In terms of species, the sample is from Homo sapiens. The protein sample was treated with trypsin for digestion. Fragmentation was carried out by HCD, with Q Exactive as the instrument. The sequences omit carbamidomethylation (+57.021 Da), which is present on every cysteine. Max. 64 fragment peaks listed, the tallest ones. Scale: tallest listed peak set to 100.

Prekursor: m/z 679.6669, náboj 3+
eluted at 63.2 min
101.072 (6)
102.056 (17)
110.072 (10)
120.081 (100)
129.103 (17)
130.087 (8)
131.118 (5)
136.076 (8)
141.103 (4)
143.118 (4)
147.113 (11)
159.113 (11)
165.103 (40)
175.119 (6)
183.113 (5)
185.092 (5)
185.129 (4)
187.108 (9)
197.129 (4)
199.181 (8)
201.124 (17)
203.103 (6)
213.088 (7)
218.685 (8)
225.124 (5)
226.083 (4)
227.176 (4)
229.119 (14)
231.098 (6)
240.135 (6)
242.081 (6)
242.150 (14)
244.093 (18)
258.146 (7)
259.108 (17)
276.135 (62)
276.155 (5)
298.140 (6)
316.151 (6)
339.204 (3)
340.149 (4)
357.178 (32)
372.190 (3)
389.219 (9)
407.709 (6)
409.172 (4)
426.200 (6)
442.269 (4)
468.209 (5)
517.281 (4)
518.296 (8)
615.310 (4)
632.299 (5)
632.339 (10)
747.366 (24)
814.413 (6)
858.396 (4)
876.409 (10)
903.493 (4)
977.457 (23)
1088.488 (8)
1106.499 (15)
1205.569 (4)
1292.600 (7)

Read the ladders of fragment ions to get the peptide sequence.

For precursor m/z 679.6669 and charge 3+: neutral mass 2035.979 Da.

The y ladder begins at 19.018 (water plus a proton) and is read from the C-terminus:
y1 147.113: +128.095 = K
y2 276.155: +129.042 = E
y? 518.296: +242.141 = a gap that could be E + L/I, or K + N
y? 632.339: +114.043 = N
y? 747.366: +115.027 = D
y? 876.409: +129.043 = E
y? 977.457: +101.048 = T
y? 1106.499: +129.042 = E
y? 1205.569: +99.070 = V
y? 1292.600: +87.031 = S
Interval from the last y ion to the full peptide (MH+): 744.39 = an open gap

b series, read from the N-terminus, beginning at a proton (1.007):
b2 276.135: +275.128 = a gap that could be F + Q, or K + M(+15.99)
b3 389.219: +113.084 = L/I
b4 517.281: +128.062 = Q

The complement of y 1292.600 lies 228.11 from b 517.281: a gap that could be D + L/I, or E + V, or M + P

So far the sequence reads (275.128 Da)LQ(228.11 Da)SVETEDN(242.141 Da)EK, with masses in place of the unread parts. Leu and Ile weigh the same, so both are written L.

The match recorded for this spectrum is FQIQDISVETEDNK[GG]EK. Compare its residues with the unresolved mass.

Gap 275.128 -> FQ (275.127)
Gap 228.11 -> DI (228.111)
Gap 242.141 -> K[GG] (242.138)
Peptide mass: 2035.970 Da (calculated).

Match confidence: secure, 99%
Assigned peaks:
imm Q: 101.072
imm E: 102.056
imm F: 120.081
y1-H2O: 129.103
y1-NH3: 130.087
y1: 147.113
int SV-CO: 159.113
int IS-H2O: 183.113
int SV: 187.108
int IS: 201.124
int ET-CO: 203.103
int ET-H2O: 213.088
int DI: 229.119
int ET: 231.098
int QI: 242.150
int QD: 244.093
y2-H2O: 258.146
b2-NH3: 259.108
b2: 276.135
y2: 276.155
int DIS-H2O: 298.140
int DIS: 316.151
int IQD: 357.178
b3-NH3: 372.190
b3: 389.219
b4: 517.281
y3: 518.296
y4-NH3: 615.310
y4: 632.339
y5: 747.366
b7-H2O: 814.413
y6-H2O: 858.396
y6: 876.409
y7: 977.457
y8-H2O: 1088.488
y8: 1106.499
y9: 1205.569
y10: 1292.600